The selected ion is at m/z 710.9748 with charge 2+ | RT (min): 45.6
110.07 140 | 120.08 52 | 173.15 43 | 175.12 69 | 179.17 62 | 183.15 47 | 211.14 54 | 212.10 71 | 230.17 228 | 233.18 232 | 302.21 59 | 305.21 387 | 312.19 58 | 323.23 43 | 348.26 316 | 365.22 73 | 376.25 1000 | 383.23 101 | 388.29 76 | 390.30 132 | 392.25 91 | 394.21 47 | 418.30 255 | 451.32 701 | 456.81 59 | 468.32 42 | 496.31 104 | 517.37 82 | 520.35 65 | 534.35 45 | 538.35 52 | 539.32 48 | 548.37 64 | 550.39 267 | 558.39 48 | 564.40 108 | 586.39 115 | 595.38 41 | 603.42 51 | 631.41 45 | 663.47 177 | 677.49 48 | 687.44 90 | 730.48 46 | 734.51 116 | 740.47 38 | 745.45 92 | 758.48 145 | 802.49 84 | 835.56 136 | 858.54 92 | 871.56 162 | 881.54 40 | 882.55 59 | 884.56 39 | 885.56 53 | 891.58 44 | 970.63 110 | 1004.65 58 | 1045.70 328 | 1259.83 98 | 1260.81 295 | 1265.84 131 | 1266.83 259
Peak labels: 451.32 (y1) | 550.39 (y2) | 663.47 (y3) | 734.51 (y4) | 835.56 (y5) | 1045.70 (y7) | 376.25 (b1) | 586.39 (b3) | 687.44 (b4) | 758.48 (b5) | 871.56 (b6) | 970.63 (b7) | 740.47 (b5-H2O) | 348.26 (a1) | 558.39 (a3) | 730.48 (a5) | 183.15 (int(PL-CO)) | 211.14 (int(PL)) | 312.19 (int(PLT)) | 383.23 (int(PLTA)) | 496.31 (int(PLTAL)) | 595.38 (int(PLTALV)) | 305.21 (whole tag)
Assignment: (tmtpro)-APLTALVK(tmtpro) (confidence 0.99)
Molecular formula: C54[13C]14H119N11[15N]4O16 | Calculated mass: 1419.9310 Da | Mass error: +2.8 ppm | From protein: DNA-dependent protein kinase catalytic subunit (PRKDC, P78527) | Protein positions: 2095-2102 | Taxon: Homo sapiens | Peptide ends: one end was not made by the enzyme

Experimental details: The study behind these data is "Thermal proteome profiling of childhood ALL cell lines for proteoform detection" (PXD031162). The biological material was derived from Homo sapiens. Recorded for this sample: material: cells; health: childhood B cell precursor acute lymphoblastic leukemia; extract: soluble protein after heat treatment; fraction: 56. Proteins were cut into peptides with trypsin. Spectra were recorded on Q Exactive HF using HCD fragmentation.